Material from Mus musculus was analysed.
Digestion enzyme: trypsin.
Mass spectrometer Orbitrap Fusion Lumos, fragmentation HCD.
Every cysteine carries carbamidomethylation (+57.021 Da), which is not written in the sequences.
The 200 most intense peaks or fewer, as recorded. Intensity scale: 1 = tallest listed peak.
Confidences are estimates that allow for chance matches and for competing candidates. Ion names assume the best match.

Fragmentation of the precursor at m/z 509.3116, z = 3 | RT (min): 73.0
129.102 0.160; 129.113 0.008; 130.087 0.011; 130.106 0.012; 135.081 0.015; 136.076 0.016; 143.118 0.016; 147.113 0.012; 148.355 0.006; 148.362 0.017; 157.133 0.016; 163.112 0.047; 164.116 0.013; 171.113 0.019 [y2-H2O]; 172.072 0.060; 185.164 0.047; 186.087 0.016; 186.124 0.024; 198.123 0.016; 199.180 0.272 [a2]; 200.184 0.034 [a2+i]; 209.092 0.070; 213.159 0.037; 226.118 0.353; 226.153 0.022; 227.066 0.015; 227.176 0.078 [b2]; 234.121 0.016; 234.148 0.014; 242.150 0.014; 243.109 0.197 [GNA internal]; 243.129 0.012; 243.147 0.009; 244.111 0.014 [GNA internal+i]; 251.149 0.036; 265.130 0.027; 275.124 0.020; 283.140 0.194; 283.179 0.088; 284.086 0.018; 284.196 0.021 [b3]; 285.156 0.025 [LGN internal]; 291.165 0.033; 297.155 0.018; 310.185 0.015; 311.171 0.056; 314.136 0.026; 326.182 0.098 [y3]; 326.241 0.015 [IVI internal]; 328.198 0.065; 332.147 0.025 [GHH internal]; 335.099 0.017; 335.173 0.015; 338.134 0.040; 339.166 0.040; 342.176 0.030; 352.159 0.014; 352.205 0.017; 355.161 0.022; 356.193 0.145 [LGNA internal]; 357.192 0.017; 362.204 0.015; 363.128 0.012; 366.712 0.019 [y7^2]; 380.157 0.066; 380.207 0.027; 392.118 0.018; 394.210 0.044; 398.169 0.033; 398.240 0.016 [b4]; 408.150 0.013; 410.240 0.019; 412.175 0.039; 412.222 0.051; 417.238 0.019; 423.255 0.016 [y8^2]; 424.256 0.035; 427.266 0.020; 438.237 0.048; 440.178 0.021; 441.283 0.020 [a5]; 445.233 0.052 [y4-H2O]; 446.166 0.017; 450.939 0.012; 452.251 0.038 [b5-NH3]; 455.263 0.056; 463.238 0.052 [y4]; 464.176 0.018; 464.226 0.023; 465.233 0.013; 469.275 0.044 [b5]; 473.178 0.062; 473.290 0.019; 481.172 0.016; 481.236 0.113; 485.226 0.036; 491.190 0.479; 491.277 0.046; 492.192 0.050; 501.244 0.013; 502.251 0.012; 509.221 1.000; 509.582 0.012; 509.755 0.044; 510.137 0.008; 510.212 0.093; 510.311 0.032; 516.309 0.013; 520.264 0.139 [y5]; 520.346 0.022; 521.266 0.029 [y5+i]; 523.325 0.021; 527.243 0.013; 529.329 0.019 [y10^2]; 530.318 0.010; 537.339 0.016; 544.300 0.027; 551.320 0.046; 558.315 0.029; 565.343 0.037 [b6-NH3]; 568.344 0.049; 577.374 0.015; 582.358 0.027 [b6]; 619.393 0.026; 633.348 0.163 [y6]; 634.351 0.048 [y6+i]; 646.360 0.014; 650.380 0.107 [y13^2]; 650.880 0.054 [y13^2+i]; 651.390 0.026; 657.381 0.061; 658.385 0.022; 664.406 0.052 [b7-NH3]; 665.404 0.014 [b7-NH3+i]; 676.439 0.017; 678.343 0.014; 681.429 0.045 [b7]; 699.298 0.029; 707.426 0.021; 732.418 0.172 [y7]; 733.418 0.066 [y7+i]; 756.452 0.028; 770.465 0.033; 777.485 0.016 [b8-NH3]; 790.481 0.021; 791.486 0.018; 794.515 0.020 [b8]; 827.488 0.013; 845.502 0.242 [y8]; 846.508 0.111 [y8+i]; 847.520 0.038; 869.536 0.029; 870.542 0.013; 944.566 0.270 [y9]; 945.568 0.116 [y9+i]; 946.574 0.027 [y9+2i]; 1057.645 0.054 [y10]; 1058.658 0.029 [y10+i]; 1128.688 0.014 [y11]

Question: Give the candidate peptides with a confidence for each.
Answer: LLGNAIVIVLGHHLG 99%

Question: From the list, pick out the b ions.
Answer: b2, b3, b4, b5, b6, b7 and b8.

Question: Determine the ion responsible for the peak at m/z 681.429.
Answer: The signal at m/z 681.429 corresponds to b7, namely the first 7 residues (LLGNAIV), charge 1+.